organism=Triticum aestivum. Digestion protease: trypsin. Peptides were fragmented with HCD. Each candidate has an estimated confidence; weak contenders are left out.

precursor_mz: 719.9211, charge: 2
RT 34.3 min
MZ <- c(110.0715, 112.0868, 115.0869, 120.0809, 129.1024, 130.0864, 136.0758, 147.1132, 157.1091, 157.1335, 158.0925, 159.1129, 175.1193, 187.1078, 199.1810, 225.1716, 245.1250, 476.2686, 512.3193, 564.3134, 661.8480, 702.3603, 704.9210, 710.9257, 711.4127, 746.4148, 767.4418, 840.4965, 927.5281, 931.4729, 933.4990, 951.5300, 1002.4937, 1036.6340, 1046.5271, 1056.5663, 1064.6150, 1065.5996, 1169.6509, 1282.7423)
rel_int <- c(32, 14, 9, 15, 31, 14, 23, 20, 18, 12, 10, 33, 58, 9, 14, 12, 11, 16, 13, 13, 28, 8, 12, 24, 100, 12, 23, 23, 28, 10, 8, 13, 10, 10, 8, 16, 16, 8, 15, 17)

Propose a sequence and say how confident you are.
1. RLIESPAPSIISR (almost certain)

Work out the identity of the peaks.
175.1193 [y1]; 840.4965 [y8]; 927.5281 [y9]; 1056.5663 [y10]; 1169.6509 [y11]; 1282.7423 [y12]; 512.3193 [b4]; 767.4418 [b7]; 951.5300 [b9]; 476.2686 [b9^2]; 1064.6150 [b10]; 157.1091 [y1-H2O]; 158.0925 [y1-NH3]; 245.1250 [y2-NH3]; 710.9257 [prec-H2O^2]; 711.4127 [prec-NH3^2]; 112.0868 [immonium R-NH3]